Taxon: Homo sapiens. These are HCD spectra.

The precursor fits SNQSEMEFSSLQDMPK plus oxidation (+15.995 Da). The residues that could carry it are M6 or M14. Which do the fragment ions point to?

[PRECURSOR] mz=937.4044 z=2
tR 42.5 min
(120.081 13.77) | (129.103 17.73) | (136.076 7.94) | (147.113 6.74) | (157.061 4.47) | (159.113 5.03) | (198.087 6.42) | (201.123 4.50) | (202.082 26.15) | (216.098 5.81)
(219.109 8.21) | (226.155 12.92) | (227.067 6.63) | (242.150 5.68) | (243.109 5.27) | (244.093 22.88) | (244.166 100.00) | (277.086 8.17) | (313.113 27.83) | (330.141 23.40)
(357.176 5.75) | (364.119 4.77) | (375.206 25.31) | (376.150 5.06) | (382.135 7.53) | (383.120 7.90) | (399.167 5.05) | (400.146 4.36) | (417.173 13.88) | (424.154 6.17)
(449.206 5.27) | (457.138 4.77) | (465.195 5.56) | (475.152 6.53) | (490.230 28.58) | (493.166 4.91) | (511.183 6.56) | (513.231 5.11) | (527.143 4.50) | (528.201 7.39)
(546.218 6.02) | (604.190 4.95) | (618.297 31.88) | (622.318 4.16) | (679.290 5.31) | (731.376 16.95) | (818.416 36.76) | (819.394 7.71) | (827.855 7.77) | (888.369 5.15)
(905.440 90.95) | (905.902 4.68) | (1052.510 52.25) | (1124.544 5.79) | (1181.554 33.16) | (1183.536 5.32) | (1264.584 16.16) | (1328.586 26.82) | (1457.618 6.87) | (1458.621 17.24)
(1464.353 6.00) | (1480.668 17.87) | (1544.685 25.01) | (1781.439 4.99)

M6 bears the modification, and the peptide is SNQSEM[+15.9949]EFSSLQDMPK. Evidence: y7 at 818.416, y8 at 905.440 and y9 at 1052.510. Fits M6. Does not fit M14.

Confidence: near certain
Annotated peaks:
y1 147.113
y2 244.166
y3 375.206
y4 490.230
y5 618.297
y6 731.376
y7 818.416
y8 905.440
y9 1052.510
y10 1181.554
y11 1328.586
y12 1457.618
b2 202.082
b3 330.141
b4 417.173
b5 546.218
y1-H2O 129.103
y2-H2O 226.155
y11-CH4SO 1264.584
y13-CH4SO 1480.668
y14-H2O++ 827.855
b3-NH3 313.113
b4-H2O 399.167
b4-NH3 400.146
b5-H2O 528.201
internal-QS-H2O 198.087
internal-SL 201.123
internal-QS 216.098
internal-LQ 242.150
internal-NQ 243.109
internal-QD 244.093
internal-EM[+15.9949] 277.086
internal-LQD 357.176
internal-SEM[+15.9949] 364.119
internal-M[+15.9949]EF 424.154
internal-M[+15.9949]EFS 511.183
imm. F 120.081